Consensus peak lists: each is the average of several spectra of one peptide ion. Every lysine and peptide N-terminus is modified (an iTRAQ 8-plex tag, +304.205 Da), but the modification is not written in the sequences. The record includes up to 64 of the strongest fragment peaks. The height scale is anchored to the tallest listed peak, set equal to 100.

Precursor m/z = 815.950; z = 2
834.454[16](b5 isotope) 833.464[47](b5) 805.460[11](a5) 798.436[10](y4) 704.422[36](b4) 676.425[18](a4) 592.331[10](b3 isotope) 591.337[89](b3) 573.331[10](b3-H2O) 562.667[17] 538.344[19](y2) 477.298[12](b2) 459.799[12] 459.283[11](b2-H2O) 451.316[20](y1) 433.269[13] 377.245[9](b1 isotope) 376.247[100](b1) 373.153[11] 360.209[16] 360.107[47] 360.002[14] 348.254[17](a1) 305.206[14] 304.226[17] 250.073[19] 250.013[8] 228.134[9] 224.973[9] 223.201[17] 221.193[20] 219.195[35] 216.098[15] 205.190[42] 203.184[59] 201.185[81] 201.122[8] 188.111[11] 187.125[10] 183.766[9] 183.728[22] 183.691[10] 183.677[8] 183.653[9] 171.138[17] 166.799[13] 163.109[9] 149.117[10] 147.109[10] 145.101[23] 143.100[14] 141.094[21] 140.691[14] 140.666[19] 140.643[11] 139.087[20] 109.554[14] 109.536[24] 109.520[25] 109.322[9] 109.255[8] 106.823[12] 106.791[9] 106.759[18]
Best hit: ATNLEMESK
Assignment confidence: 99%
Modified residues: only the fixed ones | Theoretical neutral mass: 1629.8857 Da | From protein: ATP synthase subunit beta, chloroplastic (atpB, P19366) | Position in protein: 487-495 | Species: Arabidopsis thaliana | Residues whose order the peaks leave open: M6-E7

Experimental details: The biological material was derived from Arabidopsis thaliana. Note that fragmentation was by HCD.